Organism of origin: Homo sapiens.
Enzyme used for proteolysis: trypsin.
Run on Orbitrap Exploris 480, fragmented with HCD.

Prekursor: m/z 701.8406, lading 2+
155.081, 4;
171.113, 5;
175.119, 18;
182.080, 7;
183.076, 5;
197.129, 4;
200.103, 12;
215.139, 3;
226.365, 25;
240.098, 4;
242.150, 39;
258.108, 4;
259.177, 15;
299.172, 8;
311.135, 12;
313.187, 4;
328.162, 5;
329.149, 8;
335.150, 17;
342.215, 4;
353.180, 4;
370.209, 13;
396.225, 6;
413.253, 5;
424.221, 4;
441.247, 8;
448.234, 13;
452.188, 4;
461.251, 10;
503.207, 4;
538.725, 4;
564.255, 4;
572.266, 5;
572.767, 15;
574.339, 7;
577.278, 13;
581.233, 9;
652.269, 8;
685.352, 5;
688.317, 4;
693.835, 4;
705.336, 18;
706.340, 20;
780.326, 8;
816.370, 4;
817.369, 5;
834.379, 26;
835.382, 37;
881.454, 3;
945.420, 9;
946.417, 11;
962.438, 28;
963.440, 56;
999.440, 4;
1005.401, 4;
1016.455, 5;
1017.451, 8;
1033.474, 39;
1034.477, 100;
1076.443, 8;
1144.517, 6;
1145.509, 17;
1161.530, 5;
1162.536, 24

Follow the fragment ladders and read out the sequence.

With a charge of 2+, the precursor at m/z 701.8406 amounts to 1401.667 Da as a neutral molecule.

y series, read from the C-terminus, starting from water plus a proton (19.018):
y1 175.119: +156.101 = R
y2 335.150: +160.031 = C(+57.02)
y3 448.234: +113.084 = L/I
y4 577.278: +129.044 = E
y5 705.336: +128.058 = Q
y6 834.379: +129.043 = E
y7 962.438: +128.059 = Q
y8 1033.474: +71.036 = A
y9 1161.530: +128.056 = Q
What remains between the final y ion and the whole peptide (MH+)? 241.14 = a gap that could be L/I + Q

In the b series, reading runs from the N-terminus and begins at a proton (1.007):
b(n) 242.150: +241.143 = a gap that could be L/I + Q
b(n) 370.209: +128.059 = Q
b(n) 441.247: +71.038 = A

From these steps alone: [gap 241.143]QAQEQELC[Carbamidomethyl]R. Each L may be isoleucine.

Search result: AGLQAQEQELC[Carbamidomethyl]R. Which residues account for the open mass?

- AGL: calculated 241.143, observed 241.143
The peptide's calculated mass is 1401.667 Da.

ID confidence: 99%
Peak assignments:
  242.15 b3+
  1033.47 y8+
  962.44 y7+
  834.38 y6+
  705.34 y5+
  175.12 y1+
  335.15 y2+
  370.21 b4+
  448.23 y3+
  577.28 y4+
  945.42 y7-NH3+
  441.25 b5+
  299.17 internal-GLQ
  1144.52 y9-NH3+
  1161.53 y9+
  1016.46 y8-NH3+
  328.16 internal-QAQ
  413.25 a5+
  572.27 y9-H2O++
  313.19 internal-LQA
  353.18 b4-NH3+
  816.37 y6-H2O+
  342.22 a4+
  424.22 b5-NH3+